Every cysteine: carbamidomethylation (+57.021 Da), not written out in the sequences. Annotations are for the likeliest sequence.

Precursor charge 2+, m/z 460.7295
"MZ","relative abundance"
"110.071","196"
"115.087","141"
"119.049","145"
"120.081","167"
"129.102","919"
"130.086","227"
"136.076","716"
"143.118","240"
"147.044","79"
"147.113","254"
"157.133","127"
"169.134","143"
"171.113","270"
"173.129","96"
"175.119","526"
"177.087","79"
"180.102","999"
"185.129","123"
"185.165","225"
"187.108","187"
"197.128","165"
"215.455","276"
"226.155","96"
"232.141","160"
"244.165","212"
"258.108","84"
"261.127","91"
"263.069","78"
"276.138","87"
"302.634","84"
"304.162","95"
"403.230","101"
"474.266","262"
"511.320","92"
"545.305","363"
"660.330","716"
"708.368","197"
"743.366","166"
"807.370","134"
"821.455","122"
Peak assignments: 175.12 -> y1 +R | 304.16 -> y2 +E | 403.23 -> y3 +V | 474.27 -> y4 +A | 545.31 -> y5 +A | 660.33 -> y6 +D | 807.37 -> y7 +M(ox) | 261.13 -> b2 +LM(ox) | 743.37 -> y7-CH4SO | 197.13 -> b2-CH4SO | 258.11 -> internal DAA
Proposed peptide: LM(ox)DAAVER, very strong
Modifications: oxidation on M2; Elemental formula: C37H65N11O14S; Monoisotopic mass: 919.4433 Da; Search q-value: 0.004; Protein: Carbonic anhydrase (LOC100834303, A0A0Q3ISW1); Position in protein: 55-62; Protein's organism: Brachypodium distachyon; Observed mass: 919.444 Da; Order not fixed by the main ion series: none

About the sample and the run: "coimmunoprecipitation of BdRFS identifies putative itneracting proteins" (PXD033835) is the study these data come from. The sample was taken from Brachypodium distachyon. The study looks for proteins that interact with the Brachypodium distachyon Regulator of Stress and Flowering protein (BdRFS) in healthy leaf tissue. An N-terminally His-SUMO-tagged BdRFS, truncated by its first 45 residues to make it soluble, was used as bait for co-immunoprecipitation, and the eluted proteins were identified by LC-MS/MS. Sample details: material: leaf; health: healthy; extract: co-immunoprecipitation eluate, in-gel trypsin digest. Enzymatic digestion was performed using trypsin. Instrument: Q Exactive HF (fragmentation by HCD).